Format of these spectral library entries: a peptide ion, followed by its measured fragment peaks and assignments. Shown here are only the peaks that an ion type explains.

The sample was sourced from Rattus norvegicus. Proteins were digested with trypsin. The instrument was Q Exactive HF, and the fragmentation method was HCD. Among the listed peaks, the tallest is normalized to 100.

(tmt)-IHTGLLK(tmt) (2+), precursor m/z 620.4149
110.072  33 <immonium H>
230.171  100 <whole tag>
315.259  15 <a1>
343.255  38 <b1>
376.277  36 <y1>
480.311  6 <b2>
489.359  16 <y2>
659.467  10 <y4>
760.508  16 <y5>
897.572  20 <y6>
Estimated probability: 0.90

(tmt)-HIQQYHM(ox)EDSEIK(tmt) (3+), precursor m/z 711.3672
110.072  57 <immonium H>
230.171  51 <whole tag>
367.228  14 <b1>
368.720  21 <b4++>
376.276  58 <y1>
450.249  10 <b5++>
480.313  9 <b2>
489.363  22 <y2>
518.778  30 <b6++>
585.302  17 <y8-CH4SO++>
592.297  9 <b7++>
608.372  17 <b3>
617.301  11 <y8++>
618.397  12 <y3>
690.034  100 <prec-CH4SO+++>
705.330  12 <b9-H2O++>
705.432  20 <y4>
705.681  17 <prec-NH3+++>
714.323  11 <b9++>
736.436  25 <b4>
820.461  22 <y5>
899.495  38 <b5>
949.505  34 <y6>
1032.537  30 <y7-CH4SO>
1096.525  9 <y7>
Estimated probability: 0.99